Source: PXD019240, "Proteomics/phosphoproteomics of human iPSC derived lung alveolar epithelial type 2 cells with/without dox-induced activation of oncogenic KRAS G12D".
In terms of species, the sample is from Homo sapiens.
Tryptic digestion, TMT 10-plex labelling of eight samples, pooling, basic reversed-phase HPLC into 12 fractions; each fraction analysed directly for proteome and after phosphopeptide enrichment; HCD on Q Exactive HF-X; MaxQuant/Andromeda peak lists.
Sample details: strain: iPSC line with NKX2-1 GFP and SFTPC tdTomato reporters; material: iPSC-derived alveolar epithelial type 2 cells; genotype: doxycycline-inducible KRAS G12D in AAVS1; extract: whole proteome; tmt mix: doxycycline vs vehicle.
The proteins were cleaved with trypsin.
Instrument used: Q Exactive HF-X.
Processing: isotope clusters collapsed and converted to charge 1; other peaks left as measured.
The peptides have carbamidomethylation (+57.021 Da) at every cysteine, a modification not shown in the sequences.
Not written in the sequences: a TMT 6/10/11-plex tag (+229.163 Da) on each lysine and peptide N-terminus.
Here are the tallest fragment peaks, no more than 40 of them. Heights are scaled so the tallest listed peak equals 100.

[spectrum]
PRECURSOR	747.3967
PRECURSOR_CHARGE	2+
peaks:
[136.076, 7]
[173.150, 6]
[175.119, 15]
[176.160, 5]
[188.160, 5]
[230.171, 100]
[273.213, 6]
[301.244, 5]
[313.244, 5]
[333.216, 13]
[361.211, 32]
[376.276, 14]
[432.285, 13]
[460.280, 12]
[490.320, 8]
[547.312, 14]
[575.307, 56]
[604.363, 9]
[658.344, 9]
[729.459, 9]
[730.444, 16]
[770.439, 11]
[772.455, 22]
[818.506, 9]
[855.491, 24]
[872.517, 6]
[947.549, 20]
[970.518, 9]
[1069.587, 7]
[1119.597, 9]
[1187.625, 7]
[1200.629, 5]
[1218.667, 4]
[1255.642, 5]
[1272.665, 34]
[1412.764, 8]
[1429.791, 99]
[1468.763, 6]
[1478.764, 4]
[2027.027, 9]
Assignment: MVDM[Oxidation]PANNK
Reliability: almost certain
Modified residues: oxidation on M4
Share of listed intensity explained: 52%
Bond coverage: 7 of 8
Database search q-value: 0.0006
Precursor neutral mass: 1492.779 Da
Identified fragments:
230.17	whole tag
333.22	a1
361.21	b1
376.28	y1
432.29	a2
460.28	b2
490.32	y2
547.31	a3
575.31	b3
604.36	y3
658.34	b4-CH4SO
772.46	y5
855.49	y6-CH4SO
970.52	y7-CH4SO
1069.59	y8-CH4SO